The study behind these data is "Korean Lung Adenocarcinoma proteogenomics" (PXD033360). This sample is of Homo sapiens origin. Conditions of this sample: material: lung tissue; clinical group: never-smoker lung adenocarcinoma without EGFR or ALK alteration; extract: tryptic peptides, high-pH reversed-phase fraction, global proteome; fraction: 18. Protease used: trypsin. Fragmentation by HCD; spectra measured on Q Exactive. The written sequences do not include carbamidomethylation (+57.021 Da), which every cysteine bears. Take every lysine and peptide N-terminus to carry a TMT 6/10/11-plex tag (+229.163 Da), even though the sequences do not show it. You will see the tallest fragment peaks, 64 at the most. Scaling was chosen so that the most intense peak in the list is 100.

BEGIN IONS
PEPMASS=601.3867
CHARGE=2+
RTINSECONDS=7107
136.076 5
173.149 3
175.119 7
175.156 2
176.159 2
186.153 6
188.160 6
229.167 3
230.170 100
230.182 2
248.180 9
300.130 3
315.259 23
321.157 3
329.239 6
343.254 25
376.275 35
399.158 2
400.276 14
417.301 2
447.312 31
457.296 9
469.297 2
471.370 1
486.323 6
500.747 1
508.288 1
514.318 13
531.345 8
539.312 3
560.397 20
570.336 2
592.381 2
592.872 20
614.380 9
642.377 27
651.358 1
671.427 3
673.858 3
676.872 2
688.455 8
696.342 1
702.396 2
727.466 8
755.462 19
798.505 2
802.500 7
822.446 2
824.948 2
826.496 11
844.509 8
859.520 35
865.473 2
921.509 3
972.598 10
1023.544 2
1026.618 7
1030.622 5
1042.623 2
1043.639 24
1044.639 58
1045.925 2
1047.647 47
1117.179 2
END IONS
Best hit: LGNQLAK [firm]
Modifications: only the fixed ones | Formula: C48[13C]8H98N12[15N]2O14 | Calculated mass: 1200.7596 Da | Matched intensity: 61% | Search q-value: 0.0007 | Protein: Presequence protease, mitochondrial (PITRM1, Q5JRX3) | Residues: 467-473 | Measured neutral mass: 1200.759 Da
Fragment matches: 376.275 -> y_1, 447.312 -> y_2, 560.397 -> y_3, 688.455 -> y_4, 802.500 -> y_5, 859.520 -> y_6, 343.254 -> b_1, 400.276 -> b_2, 514.318 -> b_3, 642.377 -> b_4, 755.462 -> b_5, 826.496 -> b_6, 671.427 -> y_4-NH3, 315.259 -> a_1, 486.323 -> a_3, 614.380 -> a_4, 727.466 -> a_5, 798.505 -> a_6, 592.381 -> precursor-H2O++, 592.872 -> precursor-NH3++, 300.130 -> internal GNQ, 230.170 -> whole tag